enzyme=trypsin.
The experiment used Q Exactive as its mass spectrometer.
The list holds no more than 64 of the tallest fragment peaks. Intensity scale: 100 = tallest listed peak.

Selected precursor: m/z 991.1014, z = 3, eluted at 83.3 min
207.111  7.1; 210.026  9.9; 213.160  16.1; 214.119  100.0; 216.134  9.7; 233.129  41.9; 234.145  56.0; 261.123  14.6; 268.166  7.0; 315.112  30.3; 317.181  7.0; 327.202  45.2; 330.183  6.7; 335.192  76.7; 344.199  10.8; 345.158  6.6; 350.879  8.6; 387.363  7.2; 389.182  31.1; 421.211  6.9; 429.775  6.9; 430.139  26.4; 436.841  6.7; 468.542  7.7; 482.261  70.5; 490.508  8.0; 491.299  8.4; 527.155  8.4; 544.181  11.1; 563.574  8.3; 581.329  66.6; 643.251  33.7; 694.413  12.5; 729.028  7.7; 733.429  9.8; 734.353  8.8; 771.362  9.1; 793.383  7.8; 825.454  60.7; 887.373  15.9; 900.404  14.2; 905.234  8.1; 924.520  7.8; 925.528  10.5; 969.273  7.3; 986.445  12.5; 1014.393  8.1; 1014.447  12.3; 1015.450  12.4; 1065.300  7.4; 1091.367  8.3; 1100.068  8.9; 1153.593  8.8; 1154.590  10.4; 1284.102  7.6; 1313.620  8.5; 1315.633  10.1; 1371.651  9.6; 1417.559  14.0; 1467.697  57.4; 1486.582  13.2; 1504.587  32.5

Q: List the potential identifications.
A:
#1 VNLFC[Carbamidomethyl]HENC[Carbamidomethyl]QDSPGC[Carbamidomethyl]DNVMIVFTSK (confidence 99%)

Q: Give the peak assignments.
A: 234.145 = y2, 335.192 = y3, 482.261 = y4, 581.329 = y5, 694.413 = y6, 825.454 = y7, 924.520 = y8, 1153.593 = y10, 1313.620 = y11, 1467.697 = y13, 734.353 = y13++, 214.119 = b2, 327.202 = b3, 771.362 = b6, 900.404 = b7, 1014.447 = b8, 1417.559 = b11, 1504.587 = b12, 216.134 = y2-H2O, 317.181 = y3-H2O, 1486.582 = b12-H2O, 986.445 = a8, 213.160 = internal-IV, 315.112 = internal-PGC[Carbamidomethyl], 344.199 = internal-VMI, 345.158 = internal-NVM, 430.139 = internal-PGC[Carbamidomethyl]D, 544.181 = internal-PGC[Carbamidomethyl]DN, 643.251 = internal-PGC[Carbamidomethyl]DNV, 1015.450 = b8 13C, 1154.590 = y10 13C

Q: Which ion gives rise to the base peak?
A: m/z 214.119, ion b2, the first 2 residues (VN), charge 1+.

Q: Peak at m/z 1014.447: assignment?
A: Ion: b8. m/z: 1014.447. Corresponds to the first 8 residues (VNLFCHEN), charge 1+.

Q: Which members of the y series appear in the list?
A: y2, y3, y4, y5, y6, y7, y8, y10, y11 and y13.